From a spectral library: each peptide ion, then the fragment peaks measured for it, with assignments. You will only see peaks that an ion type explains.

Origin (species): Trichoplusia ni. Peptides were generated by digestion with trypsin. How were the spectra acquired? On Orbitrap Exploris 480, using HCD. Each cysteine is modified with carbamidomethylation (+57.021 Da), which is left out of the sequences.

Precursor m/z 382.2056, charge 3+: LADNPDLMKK
129.102 | 618 (y1-H2O); 130.086 | 182 (y1-NH3); 147.113 | 263 (y1); 157.134 | 484 (a2); 159.076 | 231 (int AD-CO); 185.092 | 71 (int PD-CO); 185.128 | 231 (b2); 187.071 | 280 (int AD); 201.123 | 21 (int DL-CO); 202.082 | 131 (int DN-CO);
212.103 | 41 (int NP); 213.087 | 275 (int PD); 229.119 | 39 (int DL); 230.077 | 255 (int DN); 257.197 | 68 (y2-H2O); 260.142 | 125 (int MK); 260.170 | 28 (y4++); 275.208 | 253 (y2); 300.155 | 83 (b3); 301.114 | 116 (int ADN);
326.171 | 302 (int PDL); 327.131 | 28 (int DNP); 357.204 | 55 (y6-H2O++); 366.209 | 417 (y6++); 386.204 | 35 (a4); 397.171 | 18 (b4-NH3); 406.248 | 212 (y3); 414.197 | 157 (b4); 414.718 | 66 (y7-NH3++); 423.230 | 154 (y7++);
440.213 | 34 (int NPDL); 442.157 | 32 (int DNPD); 457.211 | 116 (int PDLM); 472.228 | 49 (y8-NH3++); 507.752 | 36 (y9-NH3++); 516.263 | 126 (y9++); 519.332 | 328 (y4); 585.307 | 98 (int PDLMK); 609.251 | 18 (b6-NH3); 616.352 | 24 (y5-H2O);
626.280 | 30 (b6); 634.360 | 241 (y5); 713.402 | 77 (y6-H2O); 731.412 | 1000 (y6); 828.433 | 66 (y7-NH3); 845.454 | 136 (y7); 943.461 | 38 (y8-NH3); 960.480 | 64 (y8)
Assignment confidence: secure

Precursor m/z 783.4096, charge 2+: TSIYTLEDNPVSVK
129.102 | 1000 (y1-H2O); 130.086 | 75 (y1-NH3); 136.076 | 344 (Imm-Y); 147.113 | 176 (y1); 161.092 | 81 (a2); 171.076 | 67 (b2-H2O); 189.087 | 249 (b2); 274.175 | 44 (a3); 284.160 | 506 (b3-H2O); 302.171 | 124 (b3);
333.213 | 134 (y3); 465.234 | 59 (b4); 529.336 | 234 (y5); 623.825 | 47 (y11-H2O++); 643.379 | 120 (y6); 758.405 | 185 (y7); 887.447 | 473 (y8); 1000.531 | 378 (y9); 1083.569 | 59 (y10-H2O); 1101.584 | 512 (y10);
1246.624 | 56 (y11-H2O); 1264.643 | 416 (y11)
Assignment confidence: secure

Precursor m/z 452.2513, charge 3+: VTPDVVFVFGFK
120.081 | 1000 (Imm-F); 129.102 | 127 (y1-H2O); 130.086 | 81 (y1-NH3); 147.113 | 191 (y1); 173.128 | 227 (a2); 177.102 | 45 (int FG-CO); 185.092 | 72 (int PD-CO); 187.108 | 20 (int DV-CO); 199.144 | 15 (int VV); 201.123 | 188 (b2);
205.096 | 46 (int FG); 213.087 | 521 (int PD); 215.103 | 16 (int DV); 219.149 | 197 (int VF-CO); 247.144 | 119 (int VF); 276.170 | 18 (y2-H2O); 294.181 | 149 (y2); 304.165 | 59 (int VFG); 312.155 | 480 (int PDV); 314.135 | 46 (int TPD);
314.171 | 32 (int DVV); 346.212 | 27 (int VVF); 351.202 | 275 (y3); 352.165 | 42 (int FGF); 385.207 | 33 (a4); 395.192 | 29 (b4-H2O); 411.223 | 152 (int PDVV); 413.201 | 108 (b4); 480.259 | 11 (y4-H2O); 484.277 | 44 (a5);
494.261 | 89 (b5-H2O); 498.271 | 582 (y4); 512.271 | 157 (b5); 558.290 | 34 (int PDVVF); 583.347 | 11 (a6); 593.327 | 39 (b6-H2O); 597.339 | 238 (y5); 611.340 | 43 (b6); 657.361 | 21 (int PDVVFV); 744.408 | 362 (y6);
758.407 | 19 (b7); 843.479 | 62 (y7); 942.542 | 29 (y8); 1057.570 | 59 (y9)
Assignment confidence: secure